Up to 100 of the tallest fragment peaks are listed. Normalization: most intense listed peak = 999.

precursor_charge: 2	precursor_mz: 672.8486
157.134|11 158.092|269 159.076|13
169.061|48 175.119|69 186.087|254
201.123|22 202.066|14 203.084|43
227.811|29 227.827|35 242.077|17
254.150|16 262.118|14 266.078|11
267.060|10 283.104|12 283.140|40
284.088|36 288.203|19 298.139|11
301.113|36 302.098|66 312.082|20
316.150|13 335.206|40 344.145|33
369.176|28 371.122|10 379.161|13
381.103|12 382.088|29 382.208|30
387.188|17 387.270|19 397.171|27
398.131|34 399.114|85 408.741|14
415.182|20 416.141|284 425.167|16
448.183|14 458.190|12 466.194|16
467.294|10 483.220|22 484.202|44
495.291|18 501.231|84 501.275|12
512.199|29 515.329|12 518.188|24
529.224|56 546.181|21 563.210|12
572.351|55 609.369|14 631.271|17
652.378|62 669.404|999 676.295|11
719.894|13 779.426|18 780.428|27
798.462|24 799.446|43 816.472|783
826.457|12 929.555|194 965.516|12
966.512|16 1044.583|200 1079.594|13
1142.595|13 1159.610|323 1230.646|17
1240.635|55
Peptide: NADDIFPGQVLR
Est. probability: 99%
Modified residues: none | Molecular formula: C59H93N17O19 | Bonds covered: 11 of 11 | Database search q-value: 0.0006
Explained peaks: 158.092 is a2, 169.061 is b2-17, 175.119 is y1, 186.087 is b2, 283.104 is b3-18, 283.140 is int(PGQ), 284.088 is b3-17, 288.203 is y2, 301.113 is b3, 302.098 is int(ADD), 335.206 is y6(2+), 344.145 is int(DDI), 382.208 is int(PGQV), 387.270 is y3, 398.131 is b4-18, 399.114 is b4-17, 408.741 is y7(2+), 415.182 is int(ADDI), 416.141 is b4, 495.291 is int(PGQVL), 501.231 is a5, 512.199 is b5-17, 515.329 is y4, 529.224 is b5, 572.351 is y5, 652.378 is y6-17, 669.404 is y6, 676.295 is b6, 799.446 is y7-17, 816.472 is y7, 929.555 is y8, 1044.583 is y9, 1159.610 is y10, 1230.646 is y11

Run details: The proteins underwent trypsin digestion. MS/MS acquired on Orbitrap Exploris 240.